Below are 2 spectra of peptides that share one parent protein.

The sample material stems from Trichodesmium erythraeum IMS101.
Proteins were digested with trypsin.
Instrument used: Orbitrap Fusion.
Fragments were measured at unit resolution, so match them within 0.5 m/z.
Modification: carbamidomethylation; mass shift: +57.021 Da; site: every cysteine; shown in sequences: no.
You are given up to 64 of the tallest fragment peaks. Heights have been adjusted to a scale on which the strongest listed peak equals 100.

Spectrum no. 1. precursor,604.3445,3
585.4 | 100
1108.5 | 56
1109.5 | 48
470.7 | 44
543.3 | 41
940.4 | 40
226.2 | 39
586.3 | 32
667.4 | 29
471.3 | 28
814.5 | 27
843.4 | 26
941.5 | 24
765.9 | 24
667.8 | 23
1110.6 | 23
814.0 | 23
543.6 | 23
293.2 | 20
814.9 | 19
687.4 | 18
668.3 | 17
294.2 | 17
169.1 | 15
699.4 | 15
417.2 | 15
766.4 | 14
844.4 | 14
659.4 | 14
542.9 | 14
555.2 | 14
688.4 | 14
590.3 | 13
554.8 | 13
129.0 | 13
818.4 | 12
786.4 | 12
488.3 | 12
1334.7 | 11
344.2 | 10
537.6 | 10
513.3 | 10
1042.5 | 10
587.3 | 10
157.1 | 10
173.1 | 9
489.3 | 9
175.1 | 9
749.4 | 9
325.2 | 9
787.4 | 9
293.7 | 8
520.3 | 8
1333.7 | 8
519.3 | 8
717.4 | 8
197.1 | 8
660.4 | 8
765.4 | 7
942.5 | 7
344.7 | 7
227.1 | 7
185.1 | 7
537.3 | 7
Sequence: LAPPVPKPAPGSNPALER
How sure: 99%
Other candidates: nothing close
Peak labels: 585.4 (y5) | 1108.5 (y11) | 1109.5 (y11 13C) | 470.7 (y9++) | 543.3 (y16+++) | 940.4 (y9) | 586.3 (y5 13C) | 667.4 (y13++) | 843.4 (y8) | 941.5 (y9 13C) | 765.9 (y15++) | 814.0 (y16++) | 293.2 (y5++) | 699.4 (y6) | 417.2 (y3) | 844.4 (y8 13C) | 555.2 (y11++) | 786.4 (y7) | 488.3 (y4) | 513.3 (b11++) | 157.1 (a2 or y1-H2O) | 175.1 (y1) | 1333.7 (y13) | 717.4 (y14++) | 185.1 (b2)

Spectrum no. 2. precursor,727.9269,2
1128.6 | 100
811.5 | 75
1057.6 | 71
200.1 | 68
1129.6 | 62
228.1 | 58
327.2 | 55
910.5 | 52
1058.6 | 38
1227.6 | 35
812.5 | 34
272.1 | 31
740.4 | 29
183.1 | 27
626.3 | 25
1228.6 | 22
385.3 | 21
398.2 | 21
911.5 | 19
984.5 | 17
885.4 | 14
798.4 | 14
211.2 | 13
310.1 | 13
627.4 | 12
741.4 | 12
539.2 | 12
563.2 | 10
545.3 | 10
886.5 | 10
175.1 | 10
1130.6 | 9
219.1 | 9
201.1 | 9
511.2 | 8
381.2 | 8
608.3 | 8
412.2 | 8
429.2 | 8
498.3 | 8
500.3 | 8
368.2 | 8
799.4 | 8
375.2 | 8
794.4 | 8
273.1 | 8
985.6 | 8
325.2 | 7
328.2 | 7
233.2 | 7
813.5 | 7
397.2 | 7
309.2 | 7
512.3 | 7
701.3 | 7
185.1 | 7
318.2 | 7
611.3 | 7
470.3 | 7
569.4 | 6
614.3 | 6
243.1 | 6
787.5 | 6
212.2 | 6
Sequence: NLVAFVANGAILPR
How sure: 99%
Other candidates: nothing close
Peak labels: 1128.6 (y11) | 811.5 (y8) | 1057.6 (y10) | 200.1 (a2) | 1129.6 (y11 13C) | 228.1 (b2) | 327.2 (b3) | 910.5 (y9) | 1058.6 (y10 13C) | 1227.6 (y12) | 812.5 (y8 13C) | 272.1 (y2) | 740.4 (y7) | 626.3 (y6 or b6-H2O) | 1228.6 (y12 13C) | 385.3 (y3) | 398.2 (b4) | 911.5 (y9 13C) | 211.2 (b2-NH3) | 310.1 (b3-NH3) | 741.4 (y7 13C) | 545.3 (b5) | 886.5 (b9) | 175.1 (y1) | 381.2 (b4-NH3) | 608.3 (y6-H2O) | 498.3 (y4) | 368.2 (y3-NH3) | 794.4 (y8-NH3) | 309.2 (b3-H2O) | 569.4 (y5) | 614.3 (y12++)

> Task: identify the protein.
Uncharacterized protein (Tery_5011, Q10V01).

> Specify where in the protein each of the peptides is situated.
LAPPVPKPAPGSNPALER (124-141), NLVAFVANGAILPR (220-233).

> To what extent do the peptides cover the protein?
5%, that is 32 of 609 residues.